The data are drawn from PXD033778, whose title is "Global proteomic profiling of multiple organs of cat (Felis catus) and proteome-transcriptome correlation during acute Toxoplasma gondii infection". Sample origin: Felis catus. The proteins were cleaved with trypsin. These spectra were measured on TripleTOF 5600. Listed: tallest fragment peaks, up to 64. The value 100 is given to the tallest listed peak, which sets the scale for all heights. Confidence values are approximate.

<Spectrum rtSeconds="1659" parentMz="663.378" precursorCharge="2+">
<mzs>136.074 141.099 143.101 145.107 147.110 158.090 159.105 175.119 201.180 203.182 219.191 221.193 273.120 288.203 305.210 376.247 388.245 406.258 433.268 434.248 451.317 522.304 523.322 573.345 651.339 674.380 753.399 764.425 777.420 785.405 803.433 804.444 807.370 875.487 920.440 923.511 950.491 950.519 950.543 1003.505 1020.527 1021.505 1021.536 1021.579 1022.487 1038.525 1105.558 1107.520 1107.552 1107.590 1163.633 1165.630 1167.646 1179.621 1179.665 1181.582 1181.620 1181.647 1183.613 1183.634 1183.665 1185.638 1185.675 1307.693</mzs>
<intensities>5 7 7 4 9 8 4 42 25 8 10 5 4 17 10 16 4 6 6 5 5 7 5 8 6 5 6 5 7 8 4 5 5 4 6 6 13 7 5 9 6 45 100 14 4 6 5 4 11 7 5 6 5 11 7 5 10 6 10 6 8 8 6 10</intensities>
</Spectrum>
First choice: (itraq8)-AFETVAIDR
Confidence: more likely than not
Not ruled out: (itraq8)-AFETVALDR [less likely]
Mass alone cannot separate the I and L versions.
Interpreted peaks (best match): {"158.090": "y1-NH3", "175.119": "y1", "273.120": "y2-NH3", "305.210": "whole tag", "376.247": "b1", "523.322": "b2", "573.345": "y5", "674.380": "y6", "753.399": "b4", "785.405": "y7-H2O", "803.433": "y7", "923.511": "b6", "950.491": "y8"}